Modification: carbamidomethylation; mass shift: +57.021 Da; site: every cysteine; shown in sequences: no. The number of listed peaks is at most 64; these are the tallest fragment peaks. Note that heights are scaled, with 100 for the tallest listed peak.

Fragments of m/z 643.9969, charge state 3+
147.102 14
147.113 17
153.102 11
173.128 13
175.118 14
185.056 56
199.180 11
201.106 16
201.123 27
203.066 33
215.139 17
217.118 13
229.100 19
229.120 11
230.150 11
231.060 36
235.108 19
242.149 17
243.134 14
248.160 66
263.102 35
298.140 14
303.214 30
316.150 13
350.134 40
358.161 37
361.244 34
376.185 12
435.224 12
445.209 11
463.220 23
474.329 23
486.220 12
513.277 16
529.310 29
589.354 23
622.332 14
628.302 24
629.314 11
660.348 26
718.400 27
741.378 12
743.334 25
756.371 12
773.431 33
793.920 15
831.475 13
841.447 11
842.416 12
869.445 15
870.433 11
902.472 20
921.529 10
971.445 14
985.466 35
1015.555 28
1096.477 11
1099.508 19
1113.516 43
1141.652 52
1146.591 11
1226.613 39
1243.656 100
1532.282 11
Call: DDLQDRVEQLEDILTK
Confidence in the match: very high
Competing matches: nothing close
Modifications: none
Molecular formula: C81H136N22O32
Monoisotopic mass: 1928.9691 Da
Backbone bonds with an ion: 11 of 15
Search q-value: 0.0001
Observed mass: 1928.969 Da
Residues the ladder does not order: Q4-R6, V7-E8
Peak annotations: 248.160: y2+, 358.161: int. LED, 231.060: b2+, 361.244: y3+, 203.066: a2+, 718.400: y6+, 743.334: b6+, 474.329: y4+, 589.354: y5+, 1099.508: b9+, 147.113: y1+, 513.277: int. LQDR, 793.920: y13++, 971.445: b8+, 316.150: a3+, 831.475: y7+, 486.220: b8++, 841.447: y14-H2O++, 230.150: y2-H2O+
Probably mixed in: ISDFLIPMLELMPEKR [z=3] - 175.118: y1+, 201.123: b2+, 303.214: y2+, 463.220: b4+, 529.310: y4+, 660.348: y5+, 773.431: y6+, 902.472: y7+, 1015.555: y8+, 1243.656: y10+

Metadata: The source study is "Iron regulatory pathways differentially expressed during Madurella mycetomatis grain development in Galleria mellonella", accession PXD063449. The sample was obtained from Madurella mycetomatis. The proteins had been digested by trypsin. Fragmentation was carried out by HCD, with Q Exactive as the instrument.